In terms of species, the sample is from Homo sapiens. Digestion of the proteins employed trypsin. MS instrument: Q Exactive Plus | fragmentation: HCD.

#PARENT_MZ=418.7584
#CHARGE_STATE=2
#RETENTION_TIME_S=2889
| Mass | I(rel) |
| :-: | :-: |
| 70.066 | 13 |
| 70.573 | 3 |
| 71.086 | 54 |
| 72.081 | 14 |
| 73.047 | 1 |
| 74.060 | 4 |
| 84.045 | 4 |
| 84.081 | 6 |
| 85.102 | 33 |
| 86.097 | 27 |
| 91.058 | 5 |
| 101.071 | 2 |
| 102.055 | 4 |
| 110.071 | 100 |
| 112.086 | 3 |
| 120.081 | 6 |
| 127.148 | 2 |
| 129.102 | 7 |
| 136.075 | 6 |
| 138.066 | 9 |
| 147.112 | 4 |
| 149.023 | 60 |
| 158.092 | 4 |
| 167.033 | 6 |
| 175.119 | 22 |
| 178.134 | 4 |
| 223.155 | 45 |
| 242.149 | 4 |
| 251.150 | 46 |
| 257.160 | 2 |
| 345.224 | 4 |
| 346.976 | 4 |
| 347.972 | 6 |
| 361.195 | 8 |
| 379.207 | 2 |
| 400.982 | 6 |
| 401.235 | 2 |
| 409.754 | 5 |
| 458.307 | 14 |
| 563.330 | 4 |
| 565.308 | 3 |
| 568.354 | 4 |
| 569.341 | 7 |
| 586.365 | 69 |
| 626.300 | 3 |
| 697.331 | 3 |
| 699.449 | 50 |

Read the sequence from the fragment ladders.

The precursor has m/z 418.7584 and charge 2+, which gives a neutral mass of 835.502 Da.

y fragments, read from the C-terminus, starting with one water and one proton (19.018):
y1 175.119: +156.101 = R
y3 345.224: +170.105 = tentatively A + V, or G + L/I, order unknown
y4 458.307: +113.083 = L/I
y5 586.365: +128.058 = Q
y6 699.449: +113.084 = L/I
Spacing between the final y ion and MH+: 137.06 = H

Beginning at a proton (1.007), read the b ions from the N-terminus:
b2 251.150: +250.143 = tentatively H + L/I, order unknown
b3 379.207: +128.057 = Q
b5 563.330: +184.123 = tentatively A + L/I, order unknown
What is left from the last b ion to MH+ less water: 255.17 = tentatively R + V, order unknown

Between the cleavages of b 563.330 and y 345.224, by the precursor mass: 71.04 = A
Between the cleavages of b 563.330 and y 175.119, by the precursor mass: 99.07 = V

The matched peptide is HLQLAVR, calculated mass 835.503 Da. Note that the steps do not separate L from I.

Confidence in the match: 99%
Fragment assignments: 72.081 = immonium V; 84.045 = immonium Q-NH3; 86.097 = immonium L/I; 101.071 = immonium Q; 110.071 = immonium H; 112.086 = immonium R-NH3; 158.092 = y1-NH3; 175.119 = y1; 223.155 = a2; 242.149 = LQ internal; 251.150 = b2; 257.160 = y2-NH3; 345.224 = y3; 361.195 = b3-H2O; 379.207 = b3; 409.754 = parent-H2O++; 458.307 = y4; 563.330 = b5; 569.341 = y5-NH3; 586.365 = y5; 699.449 = y6